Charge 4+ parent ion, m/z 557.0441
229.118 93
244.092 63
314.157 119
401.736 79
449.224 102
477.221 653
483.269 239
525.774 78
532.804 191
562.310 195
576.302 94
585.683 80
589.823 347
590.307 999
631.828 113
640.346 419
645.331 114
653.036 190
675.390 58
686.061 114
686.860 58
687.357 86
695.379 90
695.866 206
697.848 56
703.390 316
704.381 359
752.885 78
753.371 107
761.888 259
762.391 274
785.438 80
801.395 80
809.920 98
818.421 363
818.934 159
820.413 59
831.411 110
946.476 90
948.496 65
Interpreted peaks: 401.736 -> y7(2+); 483.269 -> y8(2+) +Y; 532.804 -> y9(2+) +V; 589.823 -> y10(2+) +N; 640.346 -> y11(2+) +T; 704.381 -> y12(2+) +Q; 761.888 -> y13(2+) +D; 314.157 -> b2 +(carb)-RN; 477.221 -> b3 +Y; 590.307 -> b4 +I; 703.390 -> b5 +L; 818.421 -> b6 +D; 946.476 -> b7 +Q; 785.438 -> y7-NH3; 948.496 -> y8-NH3; 631.828 -> y11-NH3(2+); 695.379 -> y12-H2O(2+); 695.866 -> y12-NH3(2+); 752.885 -> y13-H2O(2+); 753.371 -> y13-NH3(2+); 809.920 -> y14-NH3(2+); 801.395 -> b6-NH3; 449.224 -> a3; 562.310 -> a4; 675.390 -> a5; 229.118 -> LD internal; 244.092 -> DQ internal; 762.391 -> y13(2+) 13C
First choice: (carb)-RNYILDQTNVYGSAQRRK, secure
PTMs: carbamylation on the N-terminus | Chemical formula: C94H153N33O30 | Error: +0.5 ppm | Matched intensity: 84% | Observed mass: 2224.147 Da | Stretches of unproven order: R1-N2, G12-K18

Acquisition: This one is from Homo sapiens. Sample conditions: strain: U2OS; treatment: untreated; time: 0 h; extract: His10-SUMO-2 conjugate purification (denaturing). For digestion, trypsin was used. How were the ions fragmented? By HCD.